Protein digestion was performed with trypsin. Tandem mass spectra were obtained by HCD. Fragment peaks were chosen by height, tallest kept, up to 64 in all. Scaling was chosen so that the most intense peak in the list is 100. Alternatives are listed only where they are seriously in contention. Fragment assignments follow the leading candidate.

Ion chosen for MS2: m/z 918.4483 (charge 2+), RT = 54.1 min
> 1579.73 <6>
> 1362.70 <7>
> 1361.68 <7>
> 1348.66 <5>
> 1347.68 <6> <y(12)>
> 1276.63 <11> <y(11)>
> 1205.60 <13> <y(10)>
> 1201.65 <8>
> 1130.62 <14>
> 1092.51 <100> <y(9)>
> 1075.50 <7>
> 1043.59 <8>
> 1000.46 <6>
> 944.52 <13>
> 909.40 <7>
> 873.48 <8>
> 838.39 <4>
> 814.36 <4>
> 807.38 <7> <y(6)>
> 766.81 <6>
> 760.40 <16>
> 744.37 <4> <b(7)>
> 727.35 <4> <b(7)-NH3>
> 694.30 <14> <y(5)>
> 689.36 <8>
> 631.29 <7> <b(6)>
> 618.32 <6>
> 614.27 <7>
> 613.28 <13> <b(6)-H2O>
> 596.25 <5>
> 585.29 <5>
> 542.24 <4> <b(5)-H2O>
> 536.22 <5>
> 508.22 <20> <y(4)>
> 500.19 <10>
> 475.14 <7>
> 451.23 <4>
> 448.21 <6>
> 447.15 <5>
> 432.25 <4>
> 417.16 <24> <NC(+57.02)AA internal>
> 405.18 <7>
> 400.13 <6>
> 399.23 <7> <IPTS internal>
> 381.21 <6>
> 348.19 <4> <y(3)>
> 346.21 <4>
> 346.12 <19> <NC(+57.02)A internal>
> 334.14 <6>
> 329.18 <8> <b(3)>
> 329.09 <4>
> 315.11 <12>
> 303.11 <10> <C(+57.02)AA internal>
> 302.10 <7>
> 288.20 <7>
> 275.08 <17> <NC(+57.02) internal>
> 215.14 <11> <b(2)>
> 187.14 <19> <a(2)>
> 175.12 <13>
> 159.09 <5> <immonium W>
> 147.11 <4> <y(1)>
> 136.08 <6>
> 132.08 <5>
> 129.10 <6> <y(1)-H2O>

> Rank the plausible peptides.
TINC(+57.02)AAIPTSLWC(+57.02)SNK (near certain)

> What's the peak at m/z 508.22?
m/z 508.22 is labelled y(4), which refers to the last 4 residues (CSNK), charge 1+.

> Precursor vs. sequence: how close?
Theoretical m/z = 918.4426, thus error = +6.2 ppm.

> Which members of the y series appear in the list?
y1, y3, y4, y5, y6, y9, y10, y11 and y12.

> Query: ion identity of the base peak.
Assignment for m/z 1092.51: y(9), i.e. the last 9 residues (PTSLWCSNK), charge 1+.